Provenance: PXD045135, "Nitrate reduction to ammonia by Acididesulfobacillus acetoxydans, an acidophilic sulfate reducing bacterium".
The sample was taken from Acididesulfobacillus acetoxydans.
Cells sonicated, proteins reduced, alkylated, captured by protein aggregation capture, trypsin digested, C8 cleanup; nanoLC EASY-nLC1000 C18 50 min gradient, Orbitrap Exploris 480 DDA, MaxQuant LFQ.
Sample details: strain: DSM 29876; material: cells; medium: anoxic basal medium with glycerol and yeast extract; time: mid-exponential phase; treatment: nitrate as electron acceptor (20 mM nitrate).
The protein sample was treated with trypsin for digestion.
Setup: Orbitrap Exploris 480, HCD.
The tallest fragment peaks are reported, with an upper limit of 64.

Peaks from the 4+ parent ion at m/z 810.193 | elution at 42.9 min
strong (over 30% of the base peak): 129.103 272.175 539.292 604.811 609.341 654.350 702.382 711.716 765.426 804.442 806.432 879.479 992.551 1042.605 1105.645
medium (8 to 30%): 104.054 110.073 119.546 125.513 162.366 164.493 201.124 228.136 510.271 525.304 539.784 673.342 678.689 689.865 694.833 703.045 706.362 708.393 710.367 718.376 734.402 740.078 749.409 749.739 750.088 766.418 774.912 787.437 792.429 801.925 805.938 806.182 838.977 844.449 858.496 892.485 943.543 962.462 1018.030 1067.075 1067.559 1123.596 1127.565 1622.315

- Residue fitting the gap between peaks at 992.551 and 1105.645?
  Gap 113.094: leucine or isoleucine (L/I), residue mass 113.084.

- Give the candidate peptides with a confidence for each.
  RIETPLTHEMVAGLKAGDNVLINGVVYTAR
Est. probability: 0.99

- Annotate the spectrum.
  104.054 imm. M | 110.073 imm. H | 228.136 int(IN) | 510.271 y4 | 539.292 b9^2 | 604.811 b10^2 | 609.341 y5 | 654.350 b11^2 | 678.689 b19^3 | 689.865 b12^2 | 708.393 y6 | 711.716 b20^3 | 718.376 b13^2 | 749.409 b21^3 | 749.739 b21^3 13C | 765.426 y7 | 766.418 b14-NH3^2 | 774.912 b14^2 | 805.938 prec-NH3^4 | 806.182 prec-NH3^4 13C | 806.432 prec-NH3^4 13C2 | 838.977 b15^2 | 879.479 y8 | 992.551 y9 | 1067.075 b20^2 | 1105.645 y10 | 1123.596 b21^2

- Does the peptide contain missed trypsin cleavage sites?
  The enzyme failed to cut after R1 and K15, giving a count of 2.

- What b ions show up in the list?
  b9, b10, b11, b12, b13, b14, b15, b19, b20 and b21.

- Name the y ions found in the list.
  y4, y5, y6, y7, y8, y9 and y10.